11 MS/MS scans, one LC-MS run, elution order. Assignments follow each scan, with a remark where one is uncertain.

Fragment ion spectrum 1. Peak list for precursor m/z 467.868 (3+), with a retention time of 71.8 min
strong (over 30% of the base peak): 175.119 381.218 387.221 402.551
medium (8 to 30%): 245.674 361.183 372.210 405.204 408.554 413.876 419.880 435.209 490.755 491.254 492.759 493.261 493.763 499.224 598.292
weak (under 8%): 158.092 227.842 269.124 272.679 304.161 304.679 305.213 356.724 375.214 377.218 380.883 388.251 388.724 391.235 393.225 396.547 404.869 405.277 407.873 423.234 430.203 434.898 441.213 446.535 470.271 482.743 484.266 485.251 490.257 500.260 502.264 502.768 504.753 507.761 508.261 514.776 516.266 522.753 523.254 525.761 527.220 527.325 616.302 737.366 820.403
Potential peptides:
* [+304.2071]-M[+15.9949]RVS[+79.9663]S[+79.9663]GER | 90%
Peak labels: 158.092 y1-17, 175.119 y1, 304.161 y2, 304.679 b2(2+), 305.213 intact tag, 361.183 y3, 388.724 b4-98(2+), 430.203 y4-98, 435.209 p-98(3+), 446.535 p-64(3+)

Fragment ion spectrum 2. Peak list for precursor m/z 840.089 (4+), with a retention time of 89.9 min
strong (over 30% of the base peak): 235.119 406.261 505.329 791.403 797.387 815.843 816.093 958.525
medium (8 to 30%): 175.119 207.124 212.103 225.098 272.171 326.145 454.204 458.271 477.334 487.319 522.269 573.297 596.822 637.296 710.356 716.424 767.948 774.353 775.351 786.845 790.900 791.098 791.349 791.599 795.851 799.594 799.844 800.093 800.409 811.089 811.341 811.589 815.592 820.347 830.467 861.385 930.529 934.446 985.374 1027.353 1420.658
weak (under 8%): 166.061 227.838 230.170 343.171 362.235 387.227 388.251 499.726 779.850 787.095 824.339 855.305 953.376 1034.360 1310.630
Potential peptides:
* [+304.2071]-TVPNGGQPHSEDDS[+79.9663]S[+79.9663]EEEHSHDSM[+15.9949]IR | 40%
* [+304.2071]-TVPNGGQPHS[+79.9663]EDDS[+79.9663]SEEEHSHDSM[+15.9949]IR | 25%
* [+304.2071]-TVPNGGQPHS[+79.9663]EDDSS[+79.9663]EEEHSHDSM[+15.9949]IR | 20%
Localization is not certain.
Peak labels (best match): 175.119 y1, 326.145 internal PNGG, 406.261 b1, 454.204 internal PNGGQ, 458.271 y4-64, 477.334 a2, 487.319 b2-18, 499.726 y8(2+), 505.329 b2, 522.269 y4, 573.297 y5-64, 596.822 b9(2+), 637.296 y5, 710.356 y6-64, 716.424 b4, 774.353 y6, 797.387 y7-64, 815.592 p-98(4+), 815.843 p-98(4+) iso1, 816.093 p-98(4+) iso2, 830.467 b6, 861.385 y7, 930.529 a7, 934.446 y8-64, 958.525 b7, 1034.360 y17-98(2+)

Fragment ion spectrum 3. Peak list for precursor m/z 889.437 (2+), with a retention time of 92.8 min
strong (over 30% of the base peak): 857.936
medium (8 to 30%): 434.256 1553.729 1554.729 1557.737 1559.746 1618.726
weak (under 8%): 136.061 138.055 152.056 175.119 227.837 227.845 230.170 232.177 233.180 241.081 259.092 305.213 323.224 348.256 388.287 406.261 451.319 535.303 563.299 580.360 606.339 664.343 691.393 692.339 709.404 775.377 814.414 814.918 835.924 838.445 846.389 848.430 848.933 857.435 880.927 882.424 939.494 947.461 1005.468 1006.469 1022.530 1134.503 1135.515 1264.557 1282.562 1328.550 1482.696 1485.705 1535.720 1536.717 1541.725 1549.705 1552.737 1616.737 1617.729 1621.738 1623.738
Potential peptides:
* [+304.2071]-EEEM[+15.9949]TEEEK[+304.2071] | 99%
Peak labels: 305.213 intact tag, 406.261 a1, 434.256 b1, 451.319 y1, 535.303 a2, 563.299 b2, 580.360 y2, 664.343 a3, 691.393 y3-18, 692.339 b3, 709.404 y3, 775.377 b4-64, 838.445 y4, 857.435 p-64(2+), 880.927 p-17(2+), 939.494 y5, 1005.468 b6-64, 1006.469 b6-64 iso1, 1022.530 y6-64, 1134.503 b7-64, 1135.515 b7-64 iso1

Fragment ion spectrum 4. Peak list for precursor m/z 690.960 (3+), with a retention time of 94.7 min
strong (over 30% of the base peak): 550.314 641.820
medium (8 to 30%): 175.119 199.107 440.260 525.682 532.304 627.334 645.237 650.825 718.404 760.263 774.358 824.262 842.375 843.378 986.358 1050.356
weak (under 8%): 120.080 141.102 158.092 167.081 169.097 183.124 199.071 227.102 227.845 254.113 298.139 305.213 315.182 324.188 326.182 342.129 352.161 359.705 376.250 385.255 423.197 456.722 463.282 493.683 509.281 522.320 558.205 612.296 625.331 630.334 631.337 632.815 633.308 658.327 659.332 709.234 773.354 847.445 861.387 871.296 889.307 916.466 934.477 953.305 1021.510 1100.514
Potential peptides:
* [+304.2071]-ASSPAESSPEDSGY[+79.9663]M[+15.9949]R | 95%
Peak labels: 158.092 y1-17, 175.119 y1, 298.139 internal PAE, 305.213 intact tag, 342.129 internal PED, 376.250 b1, 463.282 b2, 493.683 y8-64(2+), 522.320 a3, 525.682 y8(2+), 532.304 b3-18, 550.314 b3, 558.205 y4-64, 645.237 y5-64, 709.234 y5, 718.404 b5, 760.263 y6-64, 824.262 y6, 847.445 b6, 889.307 y7-64, 916.466 b7-18, 934.477 b7, 953.305 y7, 986.358 y8-64, 1021.510 b8, 1050.356 y8

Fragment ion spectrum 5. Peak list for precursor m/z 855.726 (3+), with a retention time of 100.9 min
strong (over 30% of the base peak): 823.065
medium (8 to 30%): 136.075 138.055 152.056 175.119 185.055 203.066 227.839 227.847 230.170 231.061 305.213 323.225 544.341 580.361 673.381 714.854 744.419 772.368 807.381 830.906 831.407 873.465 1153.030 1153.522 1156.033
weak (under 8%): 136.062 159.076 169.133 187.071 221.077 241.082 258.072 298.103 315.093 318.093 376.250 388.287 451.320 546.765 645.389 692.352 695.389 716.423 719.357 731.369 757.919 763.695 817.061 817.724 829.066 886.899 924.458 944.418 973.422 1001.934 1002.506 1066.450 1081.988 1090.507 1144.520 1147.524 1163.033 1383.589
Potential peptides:
* [+304.2071]-ANSDDERPVAS[+79.9663]DNDDEK[+304.2071] | 99%
Peak labels: 305.213 intact tag, 318.093 internal SDD, 376.250 b1, 451.320 y1, 546.765 b7(2+), 580.361 y2, 692.352 b4, 695.389 y3, 714.854 b11-98(2+), 772.368 b12-98(2+), 807.381 b5, 823.065 p-98(3+), 830.906 y12-98(2+), 831.407 y12-98(2+) iso1, 886.899 b14-98(2+), 924.458 y5, 944.418 b15-98(2+)

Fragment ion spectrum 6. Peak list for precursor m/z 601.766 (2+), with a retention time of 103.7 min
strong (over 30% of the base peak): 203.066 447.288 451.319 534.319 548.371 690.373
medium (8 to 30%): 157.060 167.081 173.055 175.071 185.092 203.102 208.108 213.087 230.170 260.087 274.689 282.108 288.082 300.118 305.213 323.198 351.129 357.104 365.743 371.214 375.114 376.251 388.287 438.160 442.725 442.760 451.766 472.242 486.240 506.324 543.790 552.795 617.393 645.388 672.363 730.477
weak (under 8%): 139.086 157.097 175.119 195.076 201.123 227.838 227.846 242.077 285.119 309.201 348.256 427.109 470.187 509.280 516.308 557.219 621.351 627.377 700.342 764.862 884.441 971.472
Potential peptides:
* [+304.2071]-AASSS[+79.9663]PDSP | 90%
* [+304.2071]-AASSSPDS[+79.9663]P | 5%
Localization is not certain.
Peak labels (best match): 185.092 y2-18, 203.102 y2, 300.118 y3-18, 305.213 intact tag, 348.256 a1, 376.251 b1, 447.288 b2, 506.324 a3, 516.308 b3-18, 534.319 b3, 621.351 b4, 690.373 b5-98

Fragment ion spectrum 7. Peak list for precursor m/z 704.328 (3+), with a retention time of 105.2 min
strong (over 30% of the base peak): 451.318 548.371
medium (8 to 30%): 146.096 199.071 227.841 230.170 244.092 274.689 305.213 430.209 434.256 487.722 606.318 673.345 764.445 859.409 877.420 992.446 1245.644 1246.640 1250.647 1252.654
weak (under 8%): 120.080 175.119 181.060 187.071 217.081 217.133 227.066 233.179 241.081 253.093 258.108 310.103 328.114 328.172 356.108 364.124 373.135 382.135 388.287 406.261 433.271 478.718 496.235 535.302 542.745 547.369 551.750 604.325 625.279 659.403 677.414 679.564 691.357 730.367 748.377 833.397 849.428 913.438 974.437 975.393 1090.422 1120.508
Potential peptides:
* [+304.2071]-ETS[+79.9663]SGEDQESEPK[+304.2071] | 65%
* [+304.2071]-ETSS[+79.9663]GEDQESEPK[+304.2071] | 30%
Localization is not certain.
Peak labels (best match): 187.071 internal GE, 199.071 internal ES-18, 217.081 internal ES, 244.092 internal DQ, 258.108 internal QE, 274.689 y2(2+), 305.213 intact tag, 373.135 internal EDQ, 406.261 a1, 434.256 b1, 451.318 y1, 535.302 b2, 548.371 y2, 604.325 b3-98, 659.403 y3-18, 677.414 y3, 691.357 b4-98, 748.377 b5-98, 764.445 y4, 877.420 b6-98, 975.393 b6, 992.446 b7-98, 1090.422 b7, 1120.508 b8-98

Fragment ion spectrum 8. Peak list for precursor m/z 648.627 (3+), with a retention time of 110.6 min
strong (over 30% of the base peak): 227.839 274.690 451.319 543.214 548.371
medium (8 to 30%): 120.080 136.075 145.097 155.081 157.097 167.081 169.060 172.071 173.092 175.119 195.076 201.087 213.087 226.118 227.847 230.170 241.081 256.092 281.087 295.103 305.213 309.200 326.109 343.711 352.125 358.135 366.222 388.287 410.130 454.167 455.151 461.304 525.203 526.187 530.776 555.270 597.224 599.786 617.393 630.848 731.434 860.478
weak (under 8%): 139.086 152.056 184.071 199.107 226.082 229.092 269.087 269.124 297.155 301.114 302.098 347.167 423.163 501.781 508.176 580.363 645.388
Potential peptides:
* [+42.0106]-SGNGNAAATAEENS[+79.9663]PK[+304.2071] | 99%
Peak labels: 145.097 internal AT-28, 155.081 internal AT-18, 169.060 b2-18, 172.071 internal GN, 173.092 internal AT, 201.087 internal AE, 229.092 internal GNG, 274.690 y2(2+), 301.114 b3, 305.213 intact tag, 309.200 y3-98(2+), 358.135 b4, 366.222 y4-98(2+), 451.319 y1, 454.167 b5-18, 455.151 b5-17, 525.203 b6-18, 526.187 b6-17, 543.214 b6, 548.371 y2, 597.224 b7-17, 617.393 y3-98, 731.434 y4-98, 860.478 y5-98

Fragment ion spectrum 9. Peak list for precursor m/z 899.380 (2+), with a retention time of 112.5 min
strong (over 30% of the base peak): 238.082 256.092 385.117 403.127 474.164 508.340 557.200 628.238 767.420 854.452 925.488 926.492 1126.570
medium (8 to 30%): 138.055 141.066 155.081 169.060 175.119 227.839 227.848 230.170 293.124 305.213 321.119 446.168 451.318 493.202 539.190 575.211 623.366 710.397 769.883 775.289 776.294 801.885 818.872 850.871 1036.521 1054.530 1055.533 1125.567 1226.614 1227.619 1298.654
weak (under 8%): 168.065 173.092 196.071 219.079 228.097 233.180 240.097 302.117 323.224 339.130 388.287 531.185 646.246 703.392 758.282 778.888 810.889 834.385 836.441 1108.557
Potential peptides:
* [+42.0106]-S[+79.9663]GSM[+15.9949]ATAEASGSDGK[+304.2071] | 50%
* [+42.0106]-SGS[+79.9663]M[+15.9949]ATAEASGSDGK[+304.2071] | 45%
Localization is not certain.
Peak labels (best match): 155.081 internal AT-18, 169.060 b2-98, 173.092 internal AT, 219.079 internal M[+15.9949]A, 256.092 b3-98, 305.213 intact tag, 403.127 b4-98, 451.318 y1, 474.164 b5-98, 508.340 y2, 575.211 b6-98, 623.366 y3, 646.246 b7-98, 710.397 y4, 767.420 y5, 775.289 b8-98, 776.294 b8-98 iso1, 836.441 y6-18, 854.452 y6, 925.488 y7, 926.492 y7 iso1, 1036.521 y8-18, 1054.530 y8, 1055.533 y8 iso1, 1125.567 y9, 1226.614 y10

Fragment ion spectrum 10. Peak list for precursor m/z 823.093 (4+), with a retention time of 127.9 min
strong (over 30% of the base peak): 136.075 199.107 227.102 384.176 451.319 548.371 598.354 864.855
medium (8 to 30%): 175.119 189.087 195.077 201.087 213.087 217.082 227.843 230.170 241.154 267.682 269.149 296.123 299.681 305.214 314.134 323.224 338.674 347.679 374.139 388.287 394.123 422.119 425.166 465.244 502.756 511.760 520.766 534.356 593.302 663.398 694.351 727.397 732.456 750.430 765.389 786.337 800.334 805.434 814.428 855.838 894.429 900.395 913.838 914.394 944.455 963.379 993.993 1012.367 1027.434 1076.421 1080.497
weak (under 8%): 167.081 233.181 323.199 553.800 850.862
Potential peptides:
* [+304.2071]-C[+57.0215]QTAEADS[+79.9663]ES[+79.9663]DHEVPEPESEM[+15.9949]K[+304.2071] | 99%
Peak labels: 267.682 y2-64(2+), 296.123 internal PES-18, 299.681 y2(2+), 305.214 intact tag, 314.134 internal PES, 451.319 y1, 465.244 b1, 511.760 y6-18(2+), 520.766 y6(2+), 534.356 y2-64, 593.302 b2, 598.354 y2, 663.398 y3-64, 694.351 b3, 727.397 y3, 750.430 y4-64, 765.389 b4, 814.428 y4, 894.429 b5, 913.838 b13-98(2+), 963.379 b14-98(2+), 1012.367 b14(2+), 1076.421 b16-98(2+), 1080.497 b7

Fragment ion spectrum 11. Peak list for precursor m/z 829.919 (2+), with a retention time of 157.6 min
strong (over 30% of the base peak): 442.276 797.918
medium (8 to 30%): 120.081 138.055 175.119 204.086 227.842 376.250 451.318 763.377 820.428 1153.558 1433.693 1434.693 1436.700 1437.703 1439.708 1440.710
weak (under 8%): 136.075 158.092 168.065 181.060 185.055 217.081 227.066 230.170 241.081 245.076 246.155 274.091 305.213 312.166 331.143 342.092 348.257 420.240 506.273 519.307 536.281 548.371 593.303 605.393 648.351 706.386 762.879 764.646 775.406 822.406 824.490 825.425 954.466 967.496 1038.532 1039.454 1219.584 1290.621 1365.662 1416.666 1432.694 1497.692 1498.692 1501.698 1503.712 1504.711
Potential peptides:
* [+304.2071]-AC[+57.0215]GLNFADLM[+15.9949]AR | 99%
Peak labels: 120.081 imm. F, 158.092 y1-17, 175.119 y1, 246.155 y2, 305.213 intact tag, 348.257 a1, 376.250 b1, 442.276 y4-64, 506.273 y4, 536.281 b2, 593.303 b3, 706.386 b4, 775.406 y7-64, 797.918 p-64(2+), 820.428 b5, 967.496 b6, 1038.532 b7, 1153.558 b8, 1219.584 y11-64

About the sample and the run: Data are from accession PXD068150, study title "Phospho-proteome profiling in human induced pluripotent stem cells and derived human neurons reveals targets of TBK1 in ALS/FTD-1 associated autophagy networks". The sample material stems from Homo sapiens. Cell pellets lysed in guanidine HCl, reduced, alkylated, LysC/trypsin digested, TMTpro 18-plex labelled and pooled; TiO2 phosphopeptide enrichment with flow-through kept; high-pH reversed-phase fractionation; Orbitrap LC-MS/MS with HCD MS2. Conditions of this sample: method: TMTpro 18-plex, Orbitrap HCD MS2. Enzyme: trypsin. The peptide ions were fragmented by HCD.